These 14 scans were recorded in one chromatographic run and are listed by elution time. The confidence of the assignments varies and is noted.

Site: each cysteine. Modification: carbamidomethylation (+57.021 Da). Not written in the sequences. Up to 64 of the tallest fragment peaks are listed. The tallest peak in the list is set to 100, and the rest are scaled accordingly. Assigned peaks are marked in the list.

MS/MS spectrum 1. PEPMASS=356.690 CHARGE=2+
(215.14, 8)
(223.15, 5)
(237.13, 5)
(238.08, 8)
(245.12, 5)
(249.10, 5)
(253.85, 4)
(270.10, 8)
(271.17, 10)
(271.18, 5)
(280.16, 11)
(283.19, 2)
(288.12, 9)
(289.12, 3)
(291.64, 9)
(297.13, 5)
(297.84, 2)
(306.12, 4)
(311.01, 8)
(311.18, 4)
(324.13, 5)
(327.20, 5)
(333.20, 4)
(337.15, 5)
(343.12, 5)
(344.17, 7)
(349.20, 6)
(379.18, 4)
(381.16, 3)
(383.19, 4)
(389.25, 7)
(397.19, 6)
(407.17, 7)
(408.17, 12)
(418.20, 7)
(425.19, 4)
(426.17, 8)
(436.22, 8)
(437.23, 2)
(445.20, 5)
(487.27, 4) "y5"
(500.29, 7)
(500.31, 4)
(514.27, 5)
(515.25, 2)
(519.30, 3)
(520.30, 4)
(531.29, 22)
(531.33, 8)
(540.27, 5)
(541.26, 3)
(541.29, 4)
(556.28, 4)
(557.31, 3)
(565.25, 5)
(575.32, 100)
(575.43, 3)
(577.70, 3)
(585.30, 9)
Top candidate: APGAPSGR
Match confidence: 0.40
Next best: none of these (0.60)

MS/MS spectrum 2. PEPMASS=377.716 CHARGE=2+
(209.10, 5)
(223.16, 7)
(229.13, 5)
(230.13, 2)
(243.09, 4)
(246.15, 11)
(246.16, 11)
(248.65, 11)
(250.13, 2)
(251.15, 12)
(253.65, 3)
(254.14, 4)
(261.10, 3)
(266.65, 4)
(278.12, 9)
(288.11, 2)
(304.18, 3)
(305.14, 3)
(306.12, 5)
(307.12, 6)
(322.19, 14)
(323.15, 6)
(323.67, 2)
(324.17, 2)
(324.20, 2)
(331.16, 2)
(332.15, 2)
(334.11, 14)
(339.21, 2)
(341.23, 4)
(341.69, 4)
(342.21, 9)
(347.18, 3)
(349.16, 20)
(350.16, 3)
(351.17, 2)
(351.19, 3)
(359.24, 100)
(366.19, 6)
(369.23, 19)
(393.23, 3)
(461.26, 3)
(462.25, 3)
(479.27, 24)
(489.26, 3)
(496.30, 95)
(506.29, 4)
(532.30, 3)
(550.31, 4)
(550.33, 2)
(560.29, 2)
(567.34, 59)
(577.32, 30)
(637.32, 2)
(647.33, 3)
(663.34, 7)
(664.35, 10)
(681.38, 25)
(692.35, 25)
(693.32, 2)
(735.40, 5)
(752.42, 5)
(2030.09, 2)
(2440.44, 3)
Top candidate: not identified

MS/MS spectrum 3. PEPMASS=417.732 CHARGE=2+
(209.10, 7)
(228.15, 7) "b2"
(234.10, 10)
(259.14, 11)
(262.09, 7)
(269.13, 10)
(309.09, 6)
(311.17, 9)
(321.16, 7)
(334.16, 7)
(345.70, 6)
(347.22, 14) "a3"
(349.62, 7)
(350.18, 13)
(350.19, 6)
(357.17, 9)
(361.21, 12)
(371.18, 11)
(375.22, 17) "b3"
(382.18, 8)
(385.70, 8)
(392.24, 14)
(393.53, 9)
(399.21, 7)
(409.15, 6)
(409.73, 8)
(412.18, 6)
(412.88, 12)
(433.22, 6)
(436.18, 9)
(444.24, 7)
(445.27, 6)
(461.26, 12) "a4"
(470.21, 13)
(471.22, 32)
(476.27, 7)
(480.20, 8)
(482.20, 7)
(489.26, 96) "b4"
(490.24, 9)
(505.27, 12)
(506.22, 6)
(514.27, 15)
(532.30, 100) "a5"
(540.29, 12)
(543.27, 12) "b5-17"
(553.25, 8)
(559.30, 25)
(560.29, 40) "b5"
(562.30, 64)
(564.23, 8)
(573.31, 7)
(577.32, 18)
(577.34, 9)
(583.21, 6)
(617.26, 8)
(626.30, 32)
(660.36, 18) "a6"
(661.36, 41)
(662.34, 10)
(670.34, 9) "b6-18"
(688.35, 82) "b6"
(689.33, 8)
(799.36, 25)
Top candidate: RAFNAQK
Match confidence: 0.40
Next best: none of these (0.60)

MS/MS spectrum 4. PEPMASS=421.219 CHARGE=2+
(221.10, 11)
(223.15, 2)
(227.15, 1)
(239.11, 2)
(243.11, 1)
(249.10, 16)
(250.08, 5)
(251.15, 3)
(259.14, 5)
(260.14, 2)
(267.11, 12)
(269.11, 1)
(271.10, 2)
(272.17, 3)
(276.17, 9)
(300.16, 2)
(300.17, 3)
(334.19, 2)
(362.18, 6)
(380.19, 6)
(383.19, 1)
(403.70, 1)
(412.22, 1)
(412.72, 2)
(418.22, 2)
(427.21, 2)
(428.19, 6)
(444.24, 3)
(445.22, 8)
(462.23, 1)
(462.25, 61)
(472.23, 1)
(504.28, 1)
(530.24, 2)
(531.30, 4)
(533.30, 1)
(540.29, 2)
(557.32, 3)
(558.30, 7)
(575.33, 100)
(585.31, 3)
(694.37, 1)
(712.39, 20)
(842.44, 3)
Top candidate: no peptide assigned

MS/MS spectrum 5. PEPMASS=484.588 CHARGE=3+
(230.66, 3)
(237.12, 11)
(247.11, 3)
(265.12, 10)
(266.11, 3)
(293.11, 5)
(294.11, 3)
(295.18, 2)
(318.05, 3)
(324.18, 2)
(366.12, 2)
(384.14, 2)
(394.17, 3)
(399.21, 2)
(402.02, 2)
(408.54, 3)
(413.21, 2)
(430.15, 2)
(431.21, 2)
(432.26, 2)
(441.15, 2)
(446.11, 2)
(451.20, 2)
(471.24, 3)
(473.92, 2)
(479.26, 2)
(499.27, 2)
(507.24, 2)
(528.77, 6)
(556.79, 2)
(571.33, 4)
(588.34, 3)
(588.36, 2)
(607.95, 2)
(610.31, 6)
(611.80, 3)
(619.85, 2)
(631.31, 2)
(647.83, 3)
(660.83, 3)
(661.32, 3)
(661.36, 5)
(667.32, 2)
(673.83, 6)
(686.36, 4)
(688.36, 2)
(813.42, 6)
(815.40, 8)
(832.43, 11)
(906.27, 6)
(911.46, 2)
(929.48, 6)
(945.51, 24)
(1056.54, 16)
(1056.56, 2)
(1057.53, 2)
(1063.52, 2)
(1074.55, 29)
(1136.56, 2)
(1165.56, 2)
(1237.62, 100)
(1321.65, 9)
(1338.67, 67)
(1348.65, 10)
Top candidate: unknown

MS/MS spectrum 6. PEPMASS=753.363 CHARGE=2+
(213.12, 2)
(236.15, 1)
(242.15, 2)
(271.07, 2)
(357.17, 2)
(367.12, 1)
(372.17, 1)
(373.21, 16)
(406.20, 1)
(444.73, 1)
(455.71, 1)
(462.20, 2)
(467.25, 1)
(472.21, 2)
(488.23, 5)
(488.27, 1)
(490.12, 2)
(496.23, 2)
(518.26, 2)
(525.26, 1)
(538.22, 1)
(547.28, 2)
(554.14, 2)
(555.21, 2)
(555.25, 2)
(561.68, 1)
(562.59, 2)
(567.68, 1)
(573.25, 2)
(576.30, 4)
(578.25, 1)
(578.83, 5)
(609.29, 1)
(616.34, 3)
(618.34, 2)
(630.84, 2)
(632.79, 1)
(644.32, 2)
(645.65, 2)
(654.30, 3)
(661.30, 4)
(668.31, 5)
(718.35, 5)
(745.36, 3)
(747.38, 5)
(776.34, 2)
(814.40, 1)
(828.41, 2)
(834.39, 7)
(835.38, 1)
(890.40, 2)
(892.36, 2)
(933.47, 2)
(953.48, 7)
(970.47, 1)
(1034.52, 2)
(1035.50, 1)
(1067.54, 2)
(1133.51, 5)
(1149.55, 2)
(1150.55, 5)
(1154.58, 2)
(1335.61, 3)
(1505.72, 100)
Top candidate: no confident match

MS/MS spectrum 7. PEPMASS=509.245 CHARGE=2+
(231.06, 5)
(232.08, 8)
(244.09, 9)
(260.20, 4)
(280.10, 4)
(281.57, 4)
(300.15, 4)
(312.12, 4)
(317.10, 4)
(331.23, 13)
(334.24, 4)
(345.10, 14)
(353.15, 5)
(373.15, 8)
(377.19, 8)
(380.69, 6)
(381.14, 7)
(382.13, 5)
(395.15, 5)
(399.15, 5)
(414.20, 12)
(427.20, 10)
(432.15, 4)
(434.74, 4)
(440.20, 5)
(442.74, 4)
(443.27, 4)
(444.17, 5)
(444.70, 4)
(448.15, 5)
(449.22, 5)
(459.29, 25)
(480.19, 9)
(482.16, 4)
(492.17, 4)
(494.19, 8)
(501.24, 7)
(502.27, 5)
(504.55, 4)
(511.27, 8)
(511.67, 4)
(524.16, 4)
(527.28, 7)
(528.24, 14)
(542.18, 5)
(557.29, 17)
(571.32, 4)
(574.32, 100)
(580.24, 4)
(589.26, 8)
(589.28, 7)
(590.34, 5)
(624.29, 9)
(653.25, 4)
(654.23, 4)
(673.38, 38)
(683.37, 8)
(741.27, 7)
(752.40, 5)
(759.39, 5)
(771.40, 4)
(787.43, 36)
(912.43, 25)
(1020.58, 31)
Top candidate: no confident match

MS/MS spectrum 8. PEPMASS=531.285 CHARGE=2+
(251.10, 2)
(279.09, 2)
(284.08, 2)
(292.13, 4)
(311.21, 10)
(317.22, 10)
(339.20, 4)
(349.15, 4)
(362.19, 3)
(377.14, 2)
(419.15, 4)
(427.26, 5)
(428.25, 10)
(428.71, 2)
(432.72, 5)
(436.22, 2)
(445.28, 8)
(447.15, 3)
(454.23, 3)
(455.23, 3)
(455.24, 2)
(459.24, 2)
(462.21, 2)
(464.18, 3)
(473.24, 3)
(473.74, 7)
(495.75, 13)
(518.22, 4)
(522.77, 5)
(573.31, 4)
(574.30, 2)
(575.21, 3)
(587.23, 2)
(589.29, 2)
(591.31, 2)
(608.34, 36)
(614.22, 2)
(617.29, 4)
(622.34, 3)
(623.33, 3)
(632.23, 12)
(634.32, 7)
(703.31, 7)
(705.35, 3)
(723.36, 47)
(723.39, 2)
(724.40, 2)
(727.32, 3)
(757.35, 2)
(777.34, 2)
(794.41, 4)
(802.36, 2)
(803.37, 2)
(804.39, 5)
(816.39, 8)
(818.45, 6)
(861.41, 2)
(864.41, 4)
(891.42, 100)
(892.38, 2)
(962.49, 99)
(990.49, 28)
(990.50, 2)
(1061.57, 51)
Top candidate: unidentified

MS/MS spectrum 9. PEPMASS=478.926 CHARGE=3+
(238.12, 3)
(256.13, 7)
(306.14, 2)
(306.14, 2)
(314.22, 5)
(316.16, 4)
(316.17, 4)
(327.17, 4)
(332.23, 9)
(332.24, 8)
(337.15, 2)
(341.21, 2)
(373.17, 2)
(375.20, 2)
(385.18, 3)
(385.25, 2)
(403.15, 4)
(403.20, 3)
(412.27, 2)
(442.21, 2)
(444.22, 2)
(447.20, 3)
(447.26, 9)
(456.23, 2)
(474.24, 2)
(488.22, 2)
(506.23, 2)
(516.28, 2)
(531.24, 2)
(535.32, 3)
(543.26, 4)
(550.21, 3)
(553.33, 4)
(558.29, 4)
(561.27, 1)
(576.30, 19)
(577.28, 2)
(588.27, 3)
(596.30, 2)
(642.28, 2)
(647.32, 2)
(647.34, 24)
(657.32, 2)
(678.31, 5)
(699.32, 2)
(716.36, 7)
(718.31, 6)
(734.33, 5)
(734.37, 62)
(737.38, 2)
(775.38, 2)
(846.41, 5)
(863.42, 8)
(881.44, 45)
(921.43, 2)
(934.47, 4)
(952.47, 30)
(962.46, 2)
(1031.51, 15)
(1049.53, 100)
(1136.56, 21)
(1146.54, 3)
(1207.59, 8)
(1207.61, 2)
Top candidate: unidentified
Seems to contain ions of: LIASPAFSAEDKGK [z=3] - y3 332.23, y4 447.26, b6 553.33, y5 576.30, y6 647.34, y7 734.37, y8 881.44, y9 952.47, y10 1049.53, y11 1136.56, y12 1207.59

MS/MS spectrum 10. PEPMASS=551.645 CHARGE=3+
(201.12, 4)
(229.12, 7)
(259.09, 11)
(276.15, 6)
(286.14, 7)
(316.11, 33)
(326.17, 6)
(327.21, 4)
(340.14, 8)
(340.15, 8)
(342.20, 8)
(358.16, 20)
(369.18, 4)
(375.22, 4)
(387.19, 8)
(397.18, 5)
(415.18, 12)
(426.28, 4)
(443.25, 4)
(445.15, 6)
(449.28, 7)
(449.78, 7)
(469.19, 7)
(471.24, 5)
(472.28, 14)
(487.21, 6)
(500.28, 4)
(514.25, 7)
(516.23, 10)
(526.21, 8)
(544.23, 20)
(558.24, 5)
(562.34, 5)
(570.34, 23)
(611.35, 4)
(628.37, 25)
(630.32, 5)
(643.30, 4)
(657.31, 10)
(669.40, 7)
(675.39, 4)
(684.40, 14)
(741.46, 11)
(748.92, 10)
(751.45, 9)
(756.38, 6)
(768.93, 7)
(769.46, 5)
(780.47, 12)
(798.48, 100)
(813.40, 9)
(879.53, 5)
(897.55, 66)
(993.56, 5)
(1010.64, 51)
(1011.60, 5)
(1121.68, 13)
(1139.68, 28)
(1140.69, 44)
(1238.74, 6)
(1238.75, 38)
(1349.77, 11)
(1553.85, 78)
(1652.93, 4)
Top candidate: unassigned

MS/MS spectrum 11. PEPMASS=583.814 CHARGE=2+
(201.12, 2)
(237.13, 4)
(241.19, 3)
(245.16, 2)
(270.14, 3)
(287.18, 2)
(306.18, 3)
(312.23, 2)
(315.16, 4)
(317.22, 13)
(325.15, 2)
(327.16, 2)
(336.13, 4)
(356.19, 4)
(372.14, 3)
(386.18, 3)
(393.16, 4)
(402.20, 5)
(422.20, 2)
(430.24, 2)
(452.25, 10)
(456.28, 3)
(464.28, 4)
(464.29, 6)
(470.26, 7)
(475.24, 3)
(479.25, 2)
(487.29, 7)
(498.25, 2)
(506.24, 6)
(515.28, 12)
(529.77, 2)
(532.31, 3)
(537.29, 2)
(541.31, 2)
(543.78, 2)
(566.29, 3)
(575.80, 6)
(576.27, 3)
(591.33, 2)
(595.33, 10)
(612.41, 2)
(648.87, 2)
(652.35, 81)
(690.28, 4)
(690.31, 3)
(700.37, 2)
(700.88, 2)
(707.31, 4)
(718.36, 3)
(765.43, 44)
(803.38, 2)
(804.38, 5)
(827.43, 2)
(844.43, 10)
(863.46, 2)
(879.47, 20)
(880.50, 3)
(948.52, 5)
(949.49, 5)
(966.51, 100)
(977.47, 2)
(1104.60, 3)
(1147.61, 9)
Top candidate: no peptide assigned

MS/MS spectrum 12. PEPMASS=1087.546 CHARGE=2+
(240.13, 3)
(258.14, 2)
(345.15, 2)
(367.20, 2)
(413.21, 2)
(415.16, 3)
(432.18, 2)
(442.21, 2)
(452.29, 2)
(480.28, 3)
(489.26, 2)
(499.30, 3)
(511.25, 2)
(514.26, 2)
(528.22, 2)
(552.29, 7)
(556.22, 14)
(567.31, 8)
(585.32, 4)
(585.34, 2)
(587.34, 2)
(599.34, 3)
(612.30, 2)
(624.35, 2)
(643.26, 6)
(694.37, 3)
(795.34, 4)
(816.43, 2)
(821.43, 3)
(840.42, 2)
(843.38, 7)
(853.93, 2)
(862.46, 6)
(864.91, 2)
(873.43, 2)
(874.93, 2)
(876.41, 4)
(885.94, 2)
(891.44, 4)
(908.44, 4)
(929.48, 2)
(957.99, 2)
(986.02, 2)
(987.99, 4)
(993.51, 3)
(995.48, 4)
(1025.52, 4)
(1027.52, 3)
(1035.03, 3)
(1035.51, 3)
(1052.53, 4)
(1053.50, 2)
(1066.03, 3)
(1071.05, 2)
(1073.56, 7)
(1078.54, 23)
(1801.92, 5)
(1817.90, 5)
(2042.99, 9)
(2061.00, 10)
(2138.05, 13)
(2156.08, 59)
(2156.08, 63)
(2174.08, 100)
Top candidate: unidentified

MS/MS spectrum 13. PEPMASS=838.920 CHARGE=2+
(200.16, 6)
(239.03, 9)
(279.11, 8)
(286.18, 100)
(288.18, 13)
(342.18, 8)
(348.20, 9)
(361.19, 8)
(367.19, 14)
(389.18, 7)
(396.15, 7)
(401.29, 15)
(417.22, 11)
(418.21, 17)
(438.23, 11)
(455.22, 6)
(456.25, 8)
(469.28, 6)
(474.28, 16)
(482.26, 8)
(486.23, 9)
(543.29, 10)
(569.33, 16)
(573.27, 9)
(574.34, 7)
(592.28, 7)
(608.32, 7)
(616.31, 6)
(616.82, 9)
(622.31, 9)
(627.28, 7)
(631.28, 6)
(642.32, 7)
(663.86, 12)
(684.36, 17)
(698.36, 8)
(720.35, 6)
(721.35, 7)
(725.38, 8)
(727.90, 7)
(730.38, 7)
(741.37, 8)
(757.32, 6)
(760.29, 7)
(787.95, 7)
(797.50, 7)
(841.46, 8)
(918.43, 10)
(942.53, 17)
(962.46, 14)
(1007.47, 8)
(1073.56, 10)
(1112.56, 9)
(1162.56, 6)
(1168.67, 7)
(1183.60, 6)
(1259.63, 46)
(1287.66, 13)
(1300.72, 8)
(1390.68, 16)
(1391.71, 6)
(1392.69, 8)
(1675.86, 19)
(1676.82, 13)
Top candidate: none found
Seems to contain ions of: SPLSALDKNDAFMPLG [z=2] - y3 286.18, y4 417.22, b5 456.25, b6 569.33, b7 684.36, b11 1112.56, b12 1259.63

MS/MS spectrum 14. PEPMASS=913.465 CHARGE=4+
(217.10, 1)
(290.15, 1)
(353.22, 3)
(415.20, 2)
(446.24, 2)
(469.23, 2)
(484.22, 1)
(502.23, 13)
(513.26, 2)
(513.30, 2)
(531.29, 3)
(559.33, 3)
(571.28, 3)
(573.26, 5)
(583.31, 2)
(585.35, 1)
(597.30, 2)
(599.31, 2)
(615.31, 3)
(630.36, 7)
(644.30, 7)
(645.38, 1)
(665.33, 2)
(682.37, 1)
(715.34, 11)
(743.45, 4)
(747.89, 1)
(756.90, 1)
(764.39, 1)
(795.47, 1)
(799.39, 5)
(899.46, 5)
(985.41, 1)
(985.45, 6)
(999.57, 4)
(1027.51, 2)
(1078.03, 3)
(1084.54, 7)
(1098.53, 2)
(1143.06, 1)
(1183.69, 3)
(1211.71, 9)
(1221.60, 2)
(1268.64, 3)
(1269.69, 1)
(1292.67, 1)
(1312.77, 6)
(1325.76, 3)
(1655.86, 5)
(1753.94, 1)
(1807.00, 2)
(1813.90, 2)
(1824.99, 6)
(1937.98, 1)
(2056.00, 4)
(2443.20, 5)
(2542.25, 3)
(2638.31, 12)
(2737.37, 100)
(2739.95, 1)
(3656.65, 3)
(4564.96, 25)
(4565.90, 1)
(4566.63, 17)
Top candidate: not identified
Seems to contain ions of: VAFQLALGQALAAAPDDR [z=2] - y2 290.15, b4 446.24, y4 502.23, b5 559.33, y5 573.26, b6 630.36, y6 644.30, y7 715.34, b7 743.45, y9 899.46, y10 1027.51, y11 1084.54, b12 1183.69, b14 1325.76

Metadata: The specimen is from Caulobacter vibrioides NA1000. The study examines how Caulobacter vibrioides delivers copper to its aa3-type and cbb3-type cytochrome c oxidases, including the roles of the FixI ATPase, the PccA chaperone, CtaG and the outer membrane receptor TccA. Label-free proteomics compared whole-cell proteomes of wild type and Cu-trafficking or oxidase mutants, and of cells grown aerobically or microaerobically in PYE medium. Conditions of this sample: strain: NA1000; material: whole cells. For digestion, trypsin was used. The mass spectrometer used for acquisition was timsTOF Pro.